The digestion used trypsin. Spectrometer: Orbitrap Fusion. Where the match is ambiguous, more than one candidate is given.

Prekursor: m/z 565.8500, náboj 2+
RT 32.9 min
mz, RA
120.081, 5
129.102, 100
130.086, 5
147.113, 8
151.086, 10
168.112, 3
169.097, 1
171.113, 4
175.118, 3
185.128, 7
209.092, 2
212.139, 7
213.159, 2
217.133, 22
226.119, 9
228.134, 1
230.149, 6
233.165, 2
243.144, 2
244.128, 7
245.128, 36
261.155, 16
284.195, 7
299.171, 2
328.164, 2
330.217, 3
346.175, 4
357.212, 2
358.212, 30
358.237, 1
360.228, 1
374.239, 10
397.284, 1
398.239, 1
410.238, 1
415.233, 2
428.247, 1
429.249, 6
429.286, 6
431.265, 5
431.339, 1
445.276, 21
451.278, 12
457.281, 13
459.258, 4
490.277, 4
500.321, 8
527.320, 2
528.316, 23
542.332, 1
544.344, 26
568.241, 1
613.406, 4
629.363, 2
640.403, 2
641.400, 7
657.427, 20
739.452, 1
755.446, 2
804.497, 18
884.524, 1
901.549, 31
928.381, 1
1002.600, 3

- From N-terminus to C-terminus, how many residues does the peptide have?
  Its length is 10 residues.

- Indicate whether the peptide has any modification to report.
  No, none to report.

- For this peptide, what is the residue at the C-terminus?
  K (lysine).

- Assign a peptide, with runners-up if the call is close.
  1) KTPFIVALNK (prob. 99%)

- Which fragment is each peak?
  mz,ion
129.102,y1-H2O
901.549,y8
358.212,int. PFI
544.344,y5
528.316,int. PFIVA
445.276,y4
657.427,y6
804.497,y7
261.155,y2
457.281,int. PFIV
451.278,y8++
374.239,y3
147.113,y1
641.400,int. PFIVAL
212.139,b2-H2O
284.195,int. IVA
244.128,y2-NH3
230.149,b2
120.081,imm F
431.265,int. FIVA
130.086,y1-NH3
346.175,int. TPF
459.258,int. TPFI
1002.600,y9
527.320,y5-NH3
299.171,int. ALN
328.164,int. TPF-H2O
243.144,y2-H2O
357.212,y3-NH3
640.403,y6-NH3
739.452,b7-H2O
884.524,y8-NH3
398.239,int. VALN
428.247,y4-NH3
360.228,int. FIV

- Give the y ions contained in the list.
  y1, y2, y3, y4, y5, y6, y7, y8 and y9.

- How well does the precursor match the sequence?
  Using the theoretical m/z of 565.8502, one obtains an error of -0.4 ppm.

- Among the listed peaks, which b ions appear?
  b2.